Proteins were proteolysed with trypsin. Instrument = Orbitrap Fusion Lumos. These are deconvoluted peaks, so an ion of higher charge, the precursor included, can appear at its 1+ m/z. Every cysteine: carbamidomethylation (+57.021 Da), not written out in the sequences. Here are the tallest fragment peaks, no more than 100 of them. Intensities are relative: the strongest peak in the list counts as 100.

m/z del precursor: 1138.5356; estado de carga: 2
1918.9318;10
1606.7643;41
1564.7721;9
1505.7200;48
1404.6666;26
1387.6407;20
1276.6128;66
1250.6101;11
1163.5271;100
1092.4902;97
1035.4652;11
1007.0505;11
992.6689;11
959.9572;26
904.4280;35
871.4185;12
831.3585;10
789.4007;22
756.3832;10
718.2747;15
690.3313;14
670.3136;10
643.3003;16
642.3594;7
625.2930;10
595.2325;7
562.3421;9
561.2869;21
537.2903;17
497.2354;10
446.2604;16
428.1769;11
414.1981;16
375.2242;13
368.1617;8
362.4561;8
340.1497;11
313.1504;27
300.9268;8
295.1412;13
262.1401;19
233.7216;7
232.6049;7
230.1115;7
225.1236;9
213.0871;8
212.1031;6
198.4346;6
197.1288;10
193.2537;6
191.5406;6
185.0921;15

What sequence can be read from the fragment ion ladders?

Precursor neutral mass is 2275.057 Da (m/z 1138.5356, charge state 2+).

y-ion ladder, read starting at the C-terminus, from H2O plus a proton (19.018):
y2 262.1401: +243.1223 = tentatively D + K, or R + S, order unknown
y3 375.2242: +113.0841 = L/I
y4 446.2604: +71.0362 = A
y5 561.2869: +115.0265 = D
y6 690.3313: +129.0444 = E
y7 789.4007: +99.0694 = V
y8 904.4280: +115.0273 = D
y9 1035.4652: +131.0372 = M
y10 1092.4902: +57.0250 = G
y11 1163.5271: +71.0369 = A
y12 1276.6128: +113.0857 = L/I
y13 1404.6666: +128.0538 = Q
y14 1505.7200: +101.0534 = T
y15 1606.7643: +101.0443 = T
Remainder from the last y ion to MH+: 669.30 = unidentified residues

These steps get as far as {669.30}TTQLAGMDVEDAL{243.1223}, leaving the gaps open. Mass does not tell L from I, so L stands for either.

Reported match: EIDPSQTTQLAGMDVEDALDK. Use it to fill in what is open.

EIDPSQ weighs 669.297, for the gap of 669.30.
DK weighs 243.122, for the gap of 243.1223.
Calculated mass 2275.053 Da; observed 2275.057 Da.

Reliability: 99%
Assigned peaks: 185.0921 -> internal PS; 213.0871 -> internal DP; 225.1236 -> b_2-H2O; 262.1401 -> y_2; 295.1412 -> internal PSQ-H2O; 313.1504 -> internal PSQ; 340.1497 -> b_3-H2O; 375.2242 -> y_3; 414.1981 -> internal PSQT; 428.1769 -> internal DPSQ; 446.2604 -> y_4; 561.2869 -> y_5; 690.3313 -> y_6; 789.4007 -> y_7; 904.4280 -> y_8; 959.9572 -> y_18^2+; 1035.4652 -> y_9; 1092.4902 -> y_10; 1163.5271 -> y_11; 1276.6128 -> y_12; 1387.6407 -> y_13-NH3; 1404.6666 -> y_13; 1505.7200 -> y_14; 1606.7643 -> y_15